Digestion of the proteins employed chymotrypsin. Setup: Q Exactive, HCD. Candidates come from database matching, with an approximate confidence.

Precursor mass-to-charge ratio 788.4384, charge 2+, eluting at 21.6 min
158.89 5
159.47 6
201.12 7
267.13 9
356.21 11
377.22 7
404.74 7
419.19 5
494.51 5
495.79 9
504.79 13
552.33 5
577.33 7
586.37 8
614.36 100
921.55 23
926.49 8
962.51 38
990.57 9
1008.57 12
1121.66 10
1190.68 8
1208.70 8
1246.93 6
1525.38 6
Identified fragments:
- internal IS, 201.12
- y2, 267.13
- b7++, 356.21
- b8++, 404.74
- b10-H2O++, 495.79
- b10++, 504.79
- b11-H2O++, 552.33
- a6, 586.37
- b6, 614.36
- b9, 921.55
- y9, 962.51
- b10-H2O, 990.57
- b10, 1008.57
- b11, 1121.66
- b12-H2O, 1190.68
- b12, 1208.70
Match: TSRAVVPPISLSTTF
Confidence: 99%
Mass error: -2.9 ppm
Share of listed intensity explained: 83%
Precursor neutral mass: 1574.862 Da
Residues whose order the peaks leave open: T1-V6, T14-F15